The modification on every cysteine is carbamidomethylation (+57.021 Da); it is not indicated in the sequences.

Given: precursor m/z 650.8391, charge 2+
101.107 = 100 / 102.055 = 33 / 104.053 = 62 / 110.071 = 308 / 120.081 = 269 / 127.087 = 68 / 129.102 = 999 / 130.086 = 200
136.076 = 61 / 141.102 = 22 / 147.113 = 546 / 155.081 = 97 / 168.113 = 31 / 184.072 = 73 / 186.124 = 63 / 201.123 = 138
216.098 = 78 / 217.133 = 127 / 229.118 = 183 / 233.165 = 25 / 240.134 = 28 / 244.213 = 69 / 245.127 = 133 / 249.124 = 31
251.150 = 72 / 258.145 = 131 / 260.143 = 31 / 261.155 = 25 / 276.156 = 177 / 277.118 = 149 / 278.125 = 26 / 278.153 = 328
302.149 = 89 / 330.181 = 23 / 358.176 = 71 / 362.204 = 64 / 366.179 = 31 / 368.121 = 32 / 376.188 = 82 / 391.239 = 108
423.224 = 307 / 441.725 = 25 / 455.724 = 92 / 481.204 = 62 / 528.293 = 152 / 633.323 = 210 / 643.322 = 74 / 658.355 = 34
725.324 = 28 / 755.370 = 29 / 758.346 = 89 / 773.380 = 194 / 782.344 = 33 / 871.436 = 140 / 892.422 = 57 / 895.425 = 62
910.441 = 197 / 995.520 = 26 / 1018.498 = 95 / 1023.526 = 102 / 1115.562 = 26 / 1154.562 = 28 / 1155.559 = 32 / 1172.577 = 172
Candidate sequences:
  KGPFIDDHLMK (99%)
Calculated mass: 1299.6645 Da
Cleavages seen: 10 of 10
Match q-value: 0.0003
Protein's organism: Helicobacter pylori
Neutral mass: 1299.664 Da
Annotated peaks: 101.107 a1, 104.053 M immonium, 110.071 H immonium, 120.081 F immonium, 127.087 int(GP-CO), 129.102 y1-H2O, 130.086 y1-NH3, 147.113 y1, 155.081 int(GP), 168.113 b2-H2O, 186.124 b2, 201.123 int(ID-CO), 217.133 int(PF-CO), 229.118 int(ID), 245.127 int(PF), 251.150 int(HL), 260.143 y2-H2O, 278.153 y2, 302.149 int(GPF), 366.179 int(DHL), 368.121 int(DDH), 376.188 int(FID), 391.239 y3, 455.724 b8^2+, 481.204 int(IDDH), 528.293 y4, 643.322 y5, 658.355 b6, 725.324 int(PFIDDH), 755.370 b7-H2O, 758.346 y6, 773.380 b7, 871.436 y7, 892.422 b8-H2O, 910.441 b8, 1018.498 y8, 1023.526 b9, 1115.562 y9, 1154.562 b10, 1155.559 y10-NH3, 1172.577 y10

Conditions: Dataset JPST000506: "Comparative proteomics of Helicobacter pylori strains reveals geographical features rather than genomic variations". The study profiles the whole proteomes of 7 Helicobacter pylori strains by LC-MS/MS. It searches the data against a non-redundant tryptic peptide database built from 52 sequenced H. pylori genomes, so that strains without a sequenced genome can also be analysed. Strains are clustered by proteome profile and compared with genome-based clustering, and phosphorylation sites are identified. Enzymatic digestion was performed using trypsin.